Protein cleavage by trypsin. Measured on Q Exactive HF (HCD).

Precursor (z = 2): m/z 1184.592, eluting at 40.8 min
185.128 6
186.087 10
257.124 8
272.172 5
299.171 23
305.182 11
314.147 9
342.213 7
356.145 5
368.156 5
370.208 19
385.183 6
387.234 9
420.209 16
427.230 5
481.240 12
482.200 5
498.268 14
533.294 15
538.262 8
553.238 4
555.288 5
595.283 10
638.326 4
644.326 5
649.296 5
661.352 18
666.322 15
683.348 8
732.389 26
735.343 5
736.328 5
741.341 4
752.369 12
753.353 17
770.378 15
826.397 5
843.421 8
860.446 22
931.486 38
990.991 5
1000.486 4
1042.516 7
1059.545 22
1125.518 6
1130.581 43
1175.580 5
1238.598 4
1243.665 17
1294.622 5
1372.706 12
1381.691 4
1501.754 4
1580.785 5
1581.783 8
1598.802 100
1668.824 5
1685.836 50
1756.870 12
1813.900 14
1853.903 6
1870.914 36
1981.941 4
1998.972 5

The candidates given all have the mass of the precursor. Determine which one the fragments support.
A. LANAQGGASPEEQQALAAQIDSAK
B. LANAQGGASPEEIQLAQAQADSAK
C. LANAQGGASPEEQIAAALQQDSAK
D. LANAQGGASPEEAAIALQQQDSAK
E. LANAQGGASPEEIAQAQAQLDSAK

Pick E, LANAQGGASPEEIAQAQAQLDSAK. Compare the matched b and y ions: 23 for A, 22 for B, 22 for C, 20 for D and 28 for E.

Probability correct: 99%
Fragment matches: 305.182 y3, 420.209 y4, 533.294 y5, 661.352 y6, 732.389 y7, 860.446 y8, 931.486 y9, 1059.545 y10, 1130.581 y11, 1243.665 y12, 1372.706 y13, 1501.754 y14, 1598.802 y15, 1685.836 y16, 843.421 y16(2+), 1756.870 y17, 1813.900 y18, 1870.914 y19, 1998.972 y20, 185.128 b2, 299.171 b3, 370.208 b4, 498.268 b5, 555.288 b6, 683.348 b8, 770.378 b9, 1125.518 b12, 1238.598 b13, 644.326 y6-NH3, 1042.516 y10-NH3, 1580.785 y15-H2O, 1581.783 y15-NH3, 1853.903 y19-NH3, 1981.941 y20-NH3, 990.991 y20-H2O(2+), 481.240 b5-NH3, 538.262 b6-NH3, 595.283 b7-NH3, 666.322 b8-NH3, 752.369 b9-H2O, 753.353 b9-NH3, 342.213 a4, 1175.580 p-H2O(2+), 186.087 int AN, 257.124 int ANA, 314.147 int NAQ, 356.145 int PEE, 385.183 int ANAQ